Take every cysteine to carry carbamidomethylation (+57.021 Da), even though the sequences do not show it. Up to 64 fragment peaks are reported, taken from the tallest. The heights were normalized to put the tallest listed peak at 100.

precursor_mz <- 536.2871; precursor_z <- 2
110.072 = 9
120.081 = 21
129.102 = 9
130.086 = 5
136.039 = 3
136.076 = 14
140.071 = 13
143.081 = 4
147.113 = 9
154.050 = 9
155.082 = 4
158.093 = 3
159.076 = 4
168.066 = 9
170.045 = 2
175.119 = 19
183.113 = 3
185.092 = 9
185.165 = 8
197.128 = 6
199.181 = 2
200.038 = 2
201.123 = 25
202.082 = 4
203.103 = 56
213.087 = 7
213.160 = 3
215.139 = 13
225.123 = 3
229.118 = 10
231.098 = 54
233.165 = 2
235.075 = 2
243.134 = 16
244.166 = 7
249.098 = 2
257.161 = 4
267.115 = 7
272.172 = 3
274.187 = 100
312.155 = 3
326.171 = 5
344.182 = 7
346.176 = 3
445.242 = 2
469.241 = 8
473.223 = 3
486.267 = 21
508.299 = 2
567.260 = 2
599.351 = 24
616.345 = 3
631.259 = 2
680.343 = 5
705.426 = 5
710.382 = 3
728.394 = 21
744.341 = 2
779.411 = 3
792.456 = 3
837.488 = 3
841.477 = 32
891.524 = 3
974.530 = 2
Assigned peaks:
ion	m/z
y1 +R	175.119
y2 +V	274.187
y4 +PD	486.267
y5 +L	599.351
y6 +E	728.394
y7 +L	841.477
b2 +TE	231.098
b3 +L	344.182
b4 +E	473.223
y1-NH3	158.093
y2-NH3	257.161
y4-NH3	469.241
y6-H2O	710.382
b2-H2O	213.087
b3-H2O	326.171
a2	203.103
internal EL-CO	215.139
internal EL-H2O	225.123
internal EL	243.134
internal PDV	312.155
Likeliest peptide: TELELPDVR
Posterior probability: 0.99
Other contenders: none
Mods: none
Calculated mass: 1070.5608 Da
Bonds covered: 6 of 8
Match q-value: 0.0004
Observed mass: 1070.560 Da
Stretches of unproven order: T1-E2, P6-D7

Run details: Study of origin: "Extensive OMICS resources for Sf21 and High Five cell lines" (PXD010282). Organisms in this study: Spodoptera frugiperda and Trichoplusia ni. Sample details: strain: Sf21; material: cells; extract: tryptic peptides, high pH reversed-phase prefractionated; method: MaxQuant Andromeda peak list, HCD FTMS. Protein digestion was performed with trypsin. Fragments with a clear isotope pattern were recalculated as singly charged ions.